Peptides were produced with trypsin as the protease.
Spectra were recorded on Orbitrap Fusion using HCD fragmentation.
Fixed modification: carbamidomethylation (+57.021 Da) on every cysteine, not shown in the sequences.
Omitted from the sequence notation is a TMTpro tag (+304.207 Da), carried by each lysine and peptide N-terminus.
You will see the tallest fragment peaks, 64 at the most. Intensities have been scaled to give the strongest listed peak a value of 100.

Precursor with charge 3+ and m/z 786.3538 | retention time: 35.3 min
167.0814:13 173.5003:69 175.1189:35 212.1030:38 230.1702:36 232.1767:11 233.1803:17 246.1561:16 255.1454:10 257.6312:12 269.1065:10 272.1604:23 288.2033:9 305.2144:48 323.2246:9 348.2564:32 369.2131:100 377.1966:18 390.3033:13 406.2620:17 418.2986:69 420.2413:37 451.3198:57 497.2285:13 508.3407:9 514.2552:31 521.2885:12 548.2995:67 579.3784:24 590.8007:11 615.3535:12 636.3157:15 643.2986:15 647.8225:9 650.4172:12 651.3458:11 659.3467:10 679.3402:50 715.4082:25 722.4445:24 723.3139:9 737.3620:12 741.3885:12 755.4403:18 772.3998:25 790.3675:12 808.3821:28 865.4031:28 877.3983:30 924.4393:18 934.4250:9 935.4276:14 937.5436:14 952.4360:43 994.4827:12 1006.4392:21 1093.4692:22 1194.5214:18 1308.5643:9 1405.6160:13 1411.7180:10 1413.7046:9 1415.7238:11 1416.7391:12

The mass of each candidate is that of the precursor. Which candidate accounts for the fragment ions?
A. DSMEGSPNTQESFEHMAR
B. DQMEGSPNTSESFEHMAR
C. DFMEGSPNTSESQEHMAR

Pick B, DQMEGSPNTSESFEHMAR. How many b and y ions does each candidate match? 10 for A, 19 for B and 7 for C.

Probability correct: 99%
Explained peaks: y1+ (175.1189), y2+ (246.1561), y4++ (257.6312), whole tag (305.2144), y3+ (377.1966), b1+ (420.2413), y4-NH3+ (497.2285), y4+ (514.2552), b2+ (548.2995), y5+ (643.2986), a3+ (651.3458), b3+ (679.3402), y6+ (790.3675), b4+ (808.3821), b5+ (865.4031), y7+ (877.3983), a6+ (924.4393), b6-H2O+ (934.4250), b6+ (952.4360), y8+ (1006.4392), y9+ (1093.4692), y10+ (1194.5214), y11+ (1308.5643), y12+ (1405.6160)